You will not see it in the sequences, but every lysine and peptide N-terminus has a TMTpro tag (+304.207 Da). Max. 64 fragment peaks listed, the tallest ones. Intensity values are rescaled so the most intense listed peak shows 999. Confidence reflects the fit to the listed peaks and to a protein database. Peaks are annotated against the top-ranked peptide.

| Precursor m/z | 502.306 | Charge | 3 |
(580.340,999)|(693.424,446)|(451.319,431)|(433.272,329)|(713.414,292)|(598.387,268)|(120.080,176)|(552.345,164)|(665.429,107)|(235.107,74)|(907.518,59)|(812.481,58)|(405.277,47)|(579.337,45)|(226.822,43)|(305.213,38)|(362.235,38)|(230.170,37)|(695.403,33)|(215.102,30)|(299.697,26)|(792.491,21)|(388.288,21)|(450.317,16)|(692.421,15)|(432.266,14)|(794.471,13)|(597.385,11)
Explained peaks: 451.32 -> y1 +K, 598.39 -> y2 +F, 299.70 -> y2^2+, 713.41 -> y3 +D, 812.48 -> y4 +V, 362.24 -> b1 +G, 433.27 -> b2 +A, 580.34 -> b3 +F, 693.42 -> b4 +I, 792.49 -> b5 +V, 907.52 -> b6 +D, 695.40 -> y3-H2O, 794.47 -> y4-H2O, 405.28 -> a2, 552.35 -> a3, 665.43 -> a4, 215.10 -> VD internal, 120.08 -> immonium F, 305.21 -> tag ion
Best hit: GAFIVDFK
Match confidence: 0.99
PTMs: only the fixed ones
Calculated mass: 1503.8946 Da
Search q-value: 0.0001
Protein match: Large ribosomal subunit protein uL10 (rplJ, Q6MJ05)
Residues: 29-36
Observed mass: 1503.896 Da

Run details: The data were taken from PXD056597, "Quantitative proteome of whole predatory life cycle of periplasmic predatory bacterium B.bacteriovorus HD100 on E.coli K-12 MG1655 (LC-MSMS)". The sample was prepared from Bdellovibrio bacteriovorus HD100. Sample conditions: strain: HD100 and K-12 MG1655; material: cell pellet; genotype: wild type; medium: Ca/HEPES buffer. Protease used: trypsin. Analysis was carried out on Orbitrap Fusion Lumos.